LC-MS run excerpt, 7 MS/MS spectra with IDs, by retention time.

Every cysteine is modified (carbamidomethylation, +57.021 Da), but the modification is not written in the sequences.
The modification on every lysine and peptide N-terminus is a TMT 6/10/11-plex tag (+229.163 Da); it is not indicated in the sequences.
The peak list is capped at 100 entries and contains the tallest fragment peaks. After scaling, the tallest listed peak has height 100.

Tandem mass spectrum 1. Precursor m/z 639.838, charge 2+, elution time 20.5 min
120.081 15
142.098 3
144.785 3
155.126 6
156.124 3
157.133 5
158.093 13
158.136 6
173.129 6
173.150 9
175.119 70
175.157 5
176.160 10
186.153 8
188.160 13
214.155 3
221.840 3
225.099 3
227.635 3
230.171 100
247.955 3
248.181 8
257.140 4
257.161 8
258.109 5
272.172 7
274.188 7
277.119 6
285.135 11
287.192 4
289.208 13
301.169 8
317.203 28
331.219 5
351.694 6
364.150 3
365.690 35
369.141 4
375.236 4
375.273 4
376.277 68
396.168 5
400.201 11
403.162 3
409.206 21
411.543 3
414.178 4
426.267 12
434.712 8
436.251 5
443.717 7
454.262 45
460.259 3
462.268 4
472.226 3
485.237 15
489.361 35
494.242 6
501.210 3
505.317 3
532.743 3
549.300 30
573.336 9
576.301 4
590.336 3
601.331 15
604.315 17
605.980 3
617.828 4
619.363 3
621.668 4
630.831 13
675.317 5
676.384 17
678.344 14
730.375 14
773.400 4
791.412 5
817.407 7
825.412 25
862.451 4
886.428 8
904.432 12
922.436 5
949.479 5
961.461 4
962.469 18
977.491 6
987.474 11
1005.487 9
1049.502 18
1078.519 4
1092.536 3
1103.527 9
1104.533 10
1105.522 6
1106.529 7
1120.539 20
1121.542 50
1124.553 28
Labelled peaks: 175.119 is y1 | 274.188 is y2 | 375.236 is y3 | 462.268 is y4 | 549.300 is y5 | 678.344 is y6 | 825.412 is y7 | 962.469 is y8 | 317.203 is b1 | 454.262 is b2 | 601.331 is b3 | 730.375 is b4 | 365.690 is b4^2+ | 817.407 is b5 | 409.206 is b5^2+ | 904.432 is b6 | 1005.487 is b7 | 158.093 is y1-NH3 | 257.161 is y2-NH3 | 436.251 is b2-H2O | 400.201 is b5-H2O^2+ | 886.428 is b6-H2O | 443.717 is b6-H2O^2+ | 987.474 is b7-H2O | 494.242 is b7-H2O^2+ | 289.208 is a1 | 426.267 is a2 | 573.336 is a3 | 977.491 is a7 | 630.831 is precursor-H2O^2+ | 257.140 is int HF-CO | 277.119 is int FE | 285.135 is int HF | 364.150 is int FES | 396.168 is int HFE-H2O | 414.178 is int HFE | 501.210 is int HFES | 120.081 is immonium F | 230.171 is cleaved tag
Peptide call: SHFESSTVR
Certainty: 0.99
Could also be: none close
Mods: only the fixed ones
Species: Mus musculus
Stretches of unproven order: none
Probable second peptide in the scan: TSADGNEK [z=2] - 376.277 is y1 | 505.317 is y2 | 604.315 is b4 | 619.363 is y3 | 676.384 is y4 | 791.412 is y5 | 862.451 is y6 | 949.479 is y7

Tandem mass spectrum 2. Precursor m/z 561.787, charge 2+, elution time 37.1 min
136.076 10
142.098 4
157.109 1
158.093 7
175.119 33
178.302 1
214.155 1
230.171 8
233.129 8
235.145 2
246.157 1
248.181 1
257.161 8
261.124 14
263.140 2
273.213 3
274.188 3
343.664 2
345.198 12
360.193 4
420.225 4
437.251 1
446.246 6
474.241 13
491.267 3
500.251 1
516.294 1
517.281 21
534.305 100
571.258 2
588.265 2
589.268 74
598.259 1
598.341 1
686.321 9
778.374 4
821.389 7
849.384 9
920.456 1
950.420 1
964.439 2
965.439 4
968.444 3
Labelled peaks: 175.119 is y1 | 274.188 is y2 | 437.251 is y3 | 534.305 is y4 | 778.374 is y6 | 345.198 is b1 | 474.241 is b2 | 589.268 is b3 | 686.321 is b4 | 849.384 is b5 | 157.109 is y1-H2O | 158.093 is y1-NH3 | 257.161 is y2-NH3 | 420.225 is y3-NH3 | 516.294 is y4-H2O | 517.281 is y4-NH3 | 571.258 is b3-H2O | 446.246 is a2 | 821.389 is a5 | 233.129 is int PY-CO | 235.145 is int YV-CO | 261.124 is int PY | 263.140 is int YV | 360.193 is int PYV | 136.076 is immonium Y | 230.171 is cleaved tag
Peptide call: DEDPYVR
Certainty: 0.99
Could also be: none close
Mods: only the fixed ones
Stretches of unproven order: none

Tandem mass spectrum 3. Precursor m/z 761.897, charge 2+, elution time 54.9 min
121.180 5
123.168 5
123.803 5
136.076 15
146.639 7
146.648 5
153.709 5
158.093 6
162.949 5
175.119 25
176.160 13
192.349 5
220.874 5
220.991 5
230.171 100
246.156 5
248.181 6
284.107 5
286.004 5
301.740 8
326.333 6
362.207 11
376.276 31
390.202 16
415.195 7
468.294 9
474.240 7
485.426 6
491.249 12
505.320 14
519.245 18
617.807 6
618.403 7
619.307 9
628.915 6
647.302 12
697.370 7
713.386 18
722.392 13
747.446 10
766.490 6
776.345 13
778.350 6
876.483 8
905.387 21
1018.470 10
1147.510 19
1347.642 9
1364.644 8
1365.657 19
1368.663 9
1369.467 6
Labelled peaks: 376.276 is y1 | 505.320 is y2 | 618.403 is y3 | 747.446 is y4 | 876.483 is y5 | 390.202 is b1 | 519.245 is b2 | 647.302 is b3 | 776.345 is b4 | 905.387 is b5 | 1018.470 is b6 | 1147.510 is b7 | 362.207 is a1 | 491.249 is a2 | 619.307 is a3 | 230.171 is cleaved tag
Peptide call: CEQEELEK
Certainty: 0.99
Could also be: none close
Mods: only the fixed ones
Species: Mus musculus
Stretches of unproven order: none

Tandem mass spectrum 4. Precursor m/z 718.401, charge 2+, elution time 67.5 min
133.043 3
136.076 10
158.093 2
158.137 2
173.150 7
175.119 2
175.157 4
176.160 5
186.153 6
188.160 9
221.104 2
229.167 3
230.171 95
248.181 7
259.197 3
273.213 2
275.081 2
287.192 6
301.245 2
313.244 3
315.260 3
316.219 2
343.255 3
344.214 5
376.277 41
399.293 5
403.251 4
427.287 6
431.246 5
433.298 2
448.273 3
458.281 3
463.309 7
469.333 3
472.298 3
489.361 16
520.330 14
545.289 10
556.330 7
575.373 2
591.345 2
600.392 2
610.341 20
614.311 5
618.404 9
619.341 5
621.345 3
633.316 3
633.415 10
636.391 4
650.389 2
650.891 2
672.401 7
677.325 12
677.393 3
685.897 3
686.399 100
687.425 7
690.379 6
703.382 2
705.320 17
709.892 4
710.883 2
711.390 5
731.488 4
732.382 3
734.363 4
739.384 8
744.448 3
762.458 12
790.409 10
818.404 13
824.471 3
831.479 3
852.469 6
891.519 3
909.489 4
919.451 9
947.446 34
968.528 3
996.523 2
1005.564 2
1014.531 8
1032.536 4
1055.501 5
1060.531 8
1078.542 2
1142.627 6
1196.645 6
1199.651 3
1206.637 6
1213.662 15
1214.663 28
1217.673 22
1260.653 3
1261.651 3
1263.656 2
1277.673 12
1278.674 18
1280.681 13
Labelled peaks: 376.277 is y1 | 489.361 is y2 | 618.404 is y3 | 731.488 is y4 | 891.519 is y5 | 1005.564 is y6 | 287.192 is b1 | 344.214 is b2 | 431.246 is b3 | 545.289 is b4 | 705.320 is b5 | 818.404 is b6 | 947.446 is b7 | 1060.531 is b8 | 600.392 is y3-H2O | 259.197 is a1 | 316.219 is a2 | 403.251 is a3 | 677.325 is a5 | 790.409 is a6 | 919.451 is a7 | 1032.536 is a8 | 709.892 is precursor-NH3^2+ | 133.043 is immonium C(cam) | 230.171 is cleaved tag
Peptide call: GGSNCLEIK
Certainty: 0.90
Could also be: none close
Mods: only the fixed ones
Species: Mus musculus
Stretches of unproven order: none

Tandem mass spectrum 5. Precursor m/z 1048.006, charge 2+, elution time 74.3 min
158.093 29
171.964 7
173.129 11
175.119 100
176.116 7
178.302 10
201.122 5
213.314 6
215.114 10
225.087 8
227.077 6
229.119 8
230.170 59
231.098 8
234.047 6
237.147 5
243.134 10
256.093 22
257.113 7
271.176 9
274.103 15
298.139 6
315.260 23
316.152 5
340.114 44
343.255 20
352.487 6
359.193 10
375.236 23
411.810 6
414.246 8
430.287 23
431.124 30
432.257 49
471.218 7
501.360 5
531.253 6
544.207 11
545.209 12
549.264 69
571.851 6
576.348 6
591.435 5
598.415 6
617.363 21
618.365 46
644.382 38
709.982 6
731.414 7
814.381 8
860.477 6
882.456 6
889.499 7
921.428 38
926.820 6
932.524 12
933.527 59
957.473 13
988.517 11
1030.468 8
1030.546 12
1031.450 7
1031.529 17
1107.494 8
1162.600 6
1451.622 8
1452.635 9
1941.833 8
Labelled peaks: 175.119 is y1 | 549.264 is y5 | 921.428 is y9 | 1107.494 is y11 | 1451.622 is y14 | 343.255 is b1 | 430.287 is b2 | 644.382 is b4 | 731.414 is b5 | 988.517 is b7 | 158.093 is y1-NH3 | 531.253 is y5-H2O | 315.260 is a1 | 501.360 is a3 | 256.093 is int ADS-H2O | 274.103 is int ADS | 298.139 is int LDS-H2O | 316.152 is int LDS | 230.170 is cleaved tag | 1452.635 is y14 M+1
Peptide call: LSVDSQEADSGLDSGTER
Certainty: 0.90
Could also be: none close
Mods: only the fixed ones
Species: Mus musculus
Stretches of unproven order: V3-D4, Q6-E7, A8-D9, S10-D13, S14-E17

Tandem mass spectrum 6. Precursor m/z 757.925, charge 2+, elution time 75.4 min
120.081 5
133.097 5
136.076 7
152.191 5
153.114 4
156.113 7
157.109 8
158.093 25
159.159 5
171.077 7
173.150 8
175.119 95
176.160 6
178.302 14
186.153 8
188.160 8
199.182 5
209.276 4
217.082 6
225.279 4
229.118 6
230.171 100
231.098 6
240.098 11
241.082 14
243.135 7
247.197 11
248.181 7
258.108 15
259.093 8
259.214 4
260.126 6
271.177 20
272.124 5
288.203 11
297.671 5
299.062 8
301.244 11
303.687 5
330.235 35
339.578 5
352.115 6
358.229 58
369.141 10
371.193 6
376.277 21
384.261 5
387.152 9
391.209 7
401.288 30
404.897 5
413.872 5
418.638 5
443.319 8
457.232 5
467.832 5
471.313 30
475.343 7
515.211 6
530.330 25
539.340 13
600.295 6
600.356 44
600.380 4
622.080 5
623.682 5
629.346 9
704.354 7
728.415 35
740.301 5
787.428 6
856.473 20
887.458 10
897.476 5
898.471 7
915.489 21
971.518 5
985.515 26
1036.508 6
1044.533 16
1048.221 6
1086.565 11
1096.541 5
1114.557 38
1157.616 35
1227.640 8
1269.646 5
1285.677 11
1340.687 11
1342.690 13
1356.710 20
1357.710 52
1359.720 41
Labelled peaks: 175.119 is y1 | 288.203 is y2 | 401.288 is y3 | 530.330 is y4 | 787.428 is y6 | 915.489 is y7 | 1044.533 is y8 | 1157.616 is y9 | 358.229 is b1 | 471.313 is b2 | 600.356 is b3 | 728.415 is b4 | 856.473 is b5 | 985.515 is b6 | 1114.557 is b7 | 1227.640 is b8 | 157.109 is y1-H2O | 158.093 is y1-NH3 | 271.177 is y2-NH3 | 384.261 is y3-NH3 | 897.476 is y7-H2O | 898.471 is y7-NH3 | 1096.541 is b7-H2O | 330.235 is a1 | 443.319 is a2 | 1086.565 is a7 | 231.098 is int EE-CO | 240.098 is int EQ-H2O | 241.082 is int EE-H2O | 243.135 is int LE | 258.108 is int EQ | 259.093 is int EE | 369.141 is int QEE-H2O | 371.193 is int LEQ | 387.152 is int QEE | 515.211 is int EQQE | 230.171 is cleaved tag
Peptide call: QLEQQEEILR
Certainty: 0.99
Could also be: none close
Mods: only the fixed ones
Species: Mus musculus
Stretches of unproven order: none

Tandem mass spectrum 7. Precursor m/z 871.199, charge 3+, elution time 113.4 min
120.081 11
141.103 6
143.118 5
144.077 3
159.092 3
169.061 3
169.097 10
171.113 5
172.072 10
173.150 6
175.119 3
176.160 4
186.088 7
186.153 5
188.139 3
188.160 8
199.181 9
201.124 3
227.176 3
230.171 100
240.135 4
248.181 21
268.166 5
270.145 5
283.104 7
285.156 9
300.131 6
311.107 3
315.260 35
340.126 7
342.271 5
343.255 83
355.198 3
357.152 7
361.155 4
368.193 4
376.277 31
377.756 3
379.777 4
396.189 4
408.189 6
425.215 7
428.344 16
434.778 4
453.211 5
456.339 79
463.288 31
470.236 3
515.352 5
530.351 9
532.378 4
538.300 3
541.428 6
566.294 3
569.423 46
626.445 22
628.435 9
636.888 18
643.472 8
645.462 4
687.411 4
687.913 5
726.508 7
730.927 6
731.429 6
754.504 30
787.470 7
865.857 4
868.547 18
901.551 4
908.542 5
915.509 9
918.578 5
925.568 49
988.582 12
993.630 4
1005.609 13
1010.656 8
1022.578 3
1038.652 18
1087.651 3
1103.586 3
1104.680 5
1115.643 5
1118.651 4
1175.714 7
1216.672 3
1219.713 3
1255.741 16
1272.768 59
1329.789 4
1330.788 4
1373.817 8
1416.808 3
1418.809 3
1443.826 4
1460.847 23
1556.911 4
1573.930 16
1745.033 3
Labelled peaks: 376.277 is y1 | 532.378 is y2 | 645.462 is y3 | 379.777 is y4^2+ | 918.578 is y5 | 1005.609 is y6 | 1104.680 is y7 | 1175.714 is y8 | 1272.768 is y9 | 636.888 is y9^2+ | 1373.817 is y10 | 687.411 is y10^2+ | 1460.847 is y11 | 730.927 is y11^2+ | 1573.930 is y12 | 787.470 is y12^2+ | 343.255 is b1 | 456.339 is b2 | 569.423 is b3 | 626.445 is b4 | 754.504 is b5 | 868.547 is b6 | 925.568 is b7 | 1038.652 is b8 | 1118.651 is b19^2+ | 515.352 is y2-NH3 | 628.435 is y3-NH3 | 901.551 is y5-NH3 | 988.582 is y6-NH3 | 1087.651 is y7-NH3 | 1255.741 is y9-NH3 | 1443.826 is y11-NH3 | 1556.911 is y12-NH3 | 908.542 is b7-NH3 | 315.260 is a1 | 428.344 is a2 | 541.428 is a3 | 726.508 is a5 | 1010.656 is a8 | 141.103 is int PA-CO | 143.118 is int IG-CO | 144.077 is int NG-CO | 169.097 is int PA | 171.113 is int IG | 172.072 is int NG | 186.088 is int GQ | 199.181 is int II-CO | 201.124 is int LS | 227.176 is int II | 268.166 is int PAV | 270.145 is int TPA | 285.156 is int NGI | 300.131 is int GQN | 355.198 is int PAVS | 357.152 is int GQNG | 361.155 is int SCI | 230.171 is cleaved tag | 687.913 is y10^2+ M+1 | 731.429 is y11^2+ M+1
Peptide call: LIIGQNGILSTPAVSCIIRK
Certainty: 0.99
Could also be: none close
Mods: only the fixed ones
Species: Mus musculus
Stretches of unproven order: none

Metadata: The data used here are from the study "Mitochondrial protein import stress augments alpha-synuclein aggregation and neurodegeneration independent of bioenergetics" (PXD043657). The sample analysed here came from Mus musculus. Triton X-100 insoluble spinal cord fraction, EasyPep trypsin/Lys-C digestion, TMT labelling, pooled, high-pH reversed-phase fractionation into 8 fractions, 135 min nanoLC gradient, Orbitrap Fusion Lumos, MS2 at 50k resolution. Sample conditions: material: spinal cord, Triton X-100 insoluble fraction; extract: 0.5% Triton X-100 insoluble fraction. The protein sample was treated with trypsin for digestion. Acquired on Orbitrap Fusion Lumos.